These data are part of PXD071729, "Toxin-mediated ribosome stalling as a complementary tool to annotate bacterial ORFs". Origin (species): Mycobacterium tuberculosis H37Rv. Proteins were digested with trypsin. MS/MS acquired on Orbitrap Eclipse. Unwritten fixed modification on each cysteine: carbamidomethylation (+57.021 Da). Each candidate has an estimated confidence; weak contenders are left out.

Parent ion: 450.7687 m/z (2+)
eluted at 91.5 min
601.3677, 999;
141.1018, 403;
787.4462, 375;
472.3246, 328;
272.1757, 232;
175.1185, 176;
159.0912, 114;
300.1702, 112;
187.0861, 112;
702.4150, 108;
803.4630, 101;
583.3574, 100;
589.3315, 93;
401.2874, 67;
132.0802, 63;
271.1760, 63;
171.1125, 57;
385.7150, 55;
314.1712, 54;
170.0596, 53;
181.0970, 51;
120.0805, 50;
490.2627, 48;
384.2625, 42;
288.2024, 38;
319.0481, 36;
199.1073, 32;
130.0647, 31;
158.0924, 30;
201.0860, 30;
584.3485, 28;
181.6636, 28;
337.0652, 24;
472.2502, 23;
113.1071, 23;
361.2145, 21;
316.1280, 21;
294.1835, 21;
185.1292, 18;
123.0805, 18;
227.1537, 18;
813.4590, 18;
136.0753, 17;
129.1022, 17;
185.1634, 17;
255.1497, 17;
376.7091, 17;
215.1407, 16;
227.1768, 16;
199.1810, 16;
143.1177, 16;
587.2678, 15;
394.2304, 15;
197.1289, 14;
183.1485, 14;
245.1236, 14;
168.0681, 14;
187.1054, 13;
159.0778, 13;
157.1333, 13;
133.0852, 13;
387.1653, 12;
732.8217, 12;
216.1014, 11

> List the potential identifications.
LWEALLR
Estimated probability: 0.99

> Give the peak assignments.
int. AL-CO = 157.13; y1-NH3 = 158.09; imm. W = 159.09; y1 = 175.12; int. AL = 185.13; int. LL-CO = 199.18; int. EA = 201.09; int. LL = 227.18; y2-NH3 = 271.18; a2 = 272.18; y2 = 288.20; b2 = 300.17; int. EAL = 314.17; int. WE = 316.13; y3-NH3 = 384.26; y6-NH3++ = 385.72; int. WEA = 387.17; y6++ = 394.23; y3 = 401.29; y4 = 472.32; y5-H2O = 583.36; y5 = 601.37; y6 = 787.45

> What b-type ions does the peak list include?
b2.